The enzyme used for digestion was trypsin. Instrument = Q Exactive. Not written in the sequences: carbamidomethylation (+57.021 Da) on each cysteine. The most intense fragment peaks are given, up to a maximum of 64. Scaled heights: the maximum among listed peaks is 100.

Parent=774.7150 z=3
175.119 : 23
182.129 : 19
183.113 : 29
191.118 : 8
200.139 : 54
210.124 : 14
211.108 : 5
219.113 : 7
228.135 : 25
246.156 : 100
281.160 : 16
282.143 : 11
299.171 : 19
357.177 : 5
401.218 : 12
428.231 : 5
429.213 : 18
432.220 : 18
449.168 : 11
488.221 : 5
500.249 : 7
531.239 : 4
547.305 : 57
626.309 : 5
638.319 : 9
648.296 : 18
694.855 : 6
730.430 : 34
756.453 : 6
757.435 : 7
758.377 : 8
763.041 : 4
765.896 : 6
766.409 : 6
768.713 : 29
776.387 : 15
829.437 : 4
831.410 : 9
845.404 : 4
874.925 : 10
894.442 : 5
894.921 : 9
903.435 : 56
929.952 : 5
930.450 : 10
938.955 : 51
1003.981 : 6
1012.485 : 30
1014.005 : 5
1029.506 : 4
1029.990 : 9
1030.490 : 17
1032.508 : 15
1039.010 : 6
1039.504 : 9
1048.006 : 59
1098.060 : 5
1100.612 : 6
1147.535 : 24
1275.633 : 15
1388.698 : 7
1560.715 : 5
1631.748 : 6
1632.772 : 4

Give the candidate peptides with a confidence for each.
QVAFAGSDSALKDQQKTDADAR [99%]

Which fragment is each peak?
y1 at 175.119, internal-AF-CO at 191.118, a2 at 200.139, b2-H2O at 210.124, b2-NH3 at 211.108, internal-AF at 219.113, b2 at 228.135, y2 at 246.156, b3-H2O at 281.160, b3-NH3 at 282.143, b3 at 299.171, b4-H2O at 428.231, b4-NH3 at 429.213, y4 at 432.220, b5-NH3 at 500.249, y11(2+) at 638.319, y6 at 648.296, y12(2+) at 694.855, y7-H2O at 758.377, prec-H2O(3+) at 768.713, y7 at 776.387, y15(2+) at 831.410, y16(2+) at 874.925, y17-NH3(2+) at 894.921, y17(2+) at 903.435, y18-H2O(2+) at 929.952, y18-H2O(2+) M+1 at 930.450, y18(2+) at 938.955, y19-NH3(2+) at 1003.981, y19(2+) at 1012.485, b11-H2O at 1029.506, b20-H2O(2+) at 1029.990, b11-NH3 at 1030.490, y9 at 1032.508, y20(2+) at 1048.006, y10 at 1147.535, y11 at 1275.633

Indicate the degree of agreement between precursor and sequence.
Using the theoretical m/z of 774.7155, one obtains an error of -0.7 ppm.

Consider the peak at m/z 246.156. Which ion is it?
At m/z 246.156 the ion is y2, which denotes the last 2 residues (AR), charge 1+.